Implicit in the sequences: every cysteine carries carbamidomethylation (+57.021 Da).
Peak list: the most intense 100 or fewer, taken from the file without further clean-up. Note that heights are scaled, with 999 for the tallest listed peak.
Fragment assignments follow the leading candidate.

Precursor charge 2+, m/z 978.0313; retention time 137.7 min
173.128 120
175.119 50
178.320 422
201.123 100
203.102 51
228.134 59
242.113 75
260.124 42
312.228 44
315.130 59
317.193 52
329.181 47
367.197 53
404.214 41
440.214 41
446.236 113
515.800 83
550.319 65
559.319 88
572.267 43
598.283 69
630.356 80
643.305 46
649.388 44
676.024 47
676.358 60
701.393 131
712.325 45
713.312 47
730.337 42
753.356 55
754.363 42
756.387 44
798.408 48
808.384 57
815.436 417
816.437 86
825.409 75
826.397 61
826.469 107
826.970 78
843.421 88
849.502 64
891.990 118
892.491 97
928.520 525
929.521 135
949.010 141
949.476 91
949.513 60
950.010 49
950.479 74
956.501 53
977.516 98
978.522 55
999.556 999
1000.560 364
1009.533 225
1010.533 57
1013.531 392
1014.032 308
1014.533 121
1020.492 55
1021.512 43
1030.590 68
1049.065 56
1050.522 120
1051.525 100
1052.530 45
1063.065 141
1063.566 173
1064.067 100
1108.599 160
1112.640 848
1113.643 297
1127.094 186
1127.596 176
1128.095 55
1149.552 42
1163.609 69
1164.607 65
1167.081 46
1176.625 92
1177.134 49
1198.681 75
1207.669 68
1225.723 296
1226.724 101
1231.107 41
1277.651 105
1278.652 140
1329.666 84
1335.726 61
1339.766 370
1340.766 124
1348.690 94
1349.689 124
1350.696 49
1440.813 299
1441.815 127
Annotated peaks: 999.556 [y10], 1112.640 [y11], 928.520 [y9], 815.436 [y8], 1339.766 [y13], 1000.560 [y10 13C], 1440.813 [y14], 1113.643 [y11 13C], 1225.723 [y12], 1009.533 [b10-H2O], 929.521 [y9 13C], 701.393 [y7], 1441.815 [y14 13C], 1340.766 [y13 13C], 173.128 [a2], 446.236 [y4], 1226.724 [y12 13C], 201.123 [b2], 559.319 [y5], 843.421 [b8], 816.437 [y8 13C], 630.356 [y6], 825.409 [b8-H2O], 598.283 [b6-H2O], 826.397 [b8-NH3], 315.130 [internal ADQ], 228.134 [internal NL], 1010.533 [b10-H2O 13C], 956.501 [b9], 317.193 [y3], 175.119 [y1], 798.408 [y8-NH3], 329.181 [internal TNL], 713.312 [b7-NH3], 712.325 [b7-H2O], 730.337 [b7]
Potential peptides: {"SIADQTNLLALNAAIEAAR": 0.99}
PTMs: none
Calculated mass: 1954.0484 Da
Cleavages seen: 14 of 18
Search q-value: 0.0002
Order not fixed by the main ion series: S1-I2, A3-Q5

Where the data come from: Conditions of this sample: organism: Homo sapiens; method: Orbitrap Fusion Lumos, trypsin digest, EThcD. The sample was digested using trypsin. Fragment ions were generated by HCD.